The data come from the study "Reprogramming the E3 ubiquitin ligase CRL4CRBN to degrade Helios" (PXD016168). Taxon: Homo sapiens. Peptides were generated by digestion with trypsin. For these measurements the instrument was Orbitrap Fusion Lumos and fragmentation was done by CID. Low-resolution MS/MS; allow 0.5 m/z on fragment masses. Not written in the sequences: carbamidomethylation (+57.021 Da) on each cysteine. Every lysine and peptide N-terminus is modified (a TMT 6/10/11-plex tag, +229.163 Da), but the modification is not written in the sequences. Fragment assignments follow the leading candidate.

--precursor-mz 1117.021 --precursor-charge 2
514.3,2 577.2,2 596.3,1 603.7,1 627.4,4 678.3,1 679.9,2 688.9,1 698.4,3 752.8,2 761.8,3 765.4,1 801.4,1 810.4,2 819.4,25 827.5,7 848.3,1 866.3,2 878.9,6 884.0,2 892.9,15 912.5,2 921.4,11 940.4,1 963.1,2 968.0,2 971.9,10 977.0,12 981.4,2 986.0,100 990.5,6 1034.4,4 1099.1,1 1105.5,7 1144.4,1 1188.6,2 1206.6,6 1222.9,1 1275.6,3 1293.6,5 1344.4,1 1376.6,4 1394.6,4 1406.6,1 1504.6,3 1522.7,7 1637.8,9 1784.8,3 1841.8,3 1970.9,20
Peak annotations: 514.3: b(2); 596.3: y(5); 627.4: b(3); 698.4: b(4); 761.8: b(11)++; 819.4: b(12)++; 827.5: b(5); 892.9: b(13)++; 921.4: b(14)++; 977.0: b(15)-H2O++; 986.0: b(15)++; 990.5: b(6); 1034.4: b(16)++; 1105.5: b(7); 1188.6: b(8)-H2O; 1206.6: b(8); 1275.6: b(9)-H2O; 1293.6: b(9); 1376.6: b(10)-H2O; 1394.6: b(10); 1504.6: b(11)-H2O; 1522.7: b(11); 1637.8: b(12); 1784.8: b(13); 1841.8: b(14); 1970.9: b(15)
Matches:
- HFIAEYDTSTQDFGEPF - secure
Mods: only the fixed ones | Calculated monoisotopic mass: 2232.0214 Da | Share of listed intensity explained: 84% | Bond coverage: 15 of 16 | Source protein: Isoform 2 of Periphilin-1 (PPHLN1, Q8NEY8-2) | Position in protein: 358-374 | Species: Homo sapiens | Measured neutral mass: 2232.027 Da | Order not shown by the fragments: H1-F2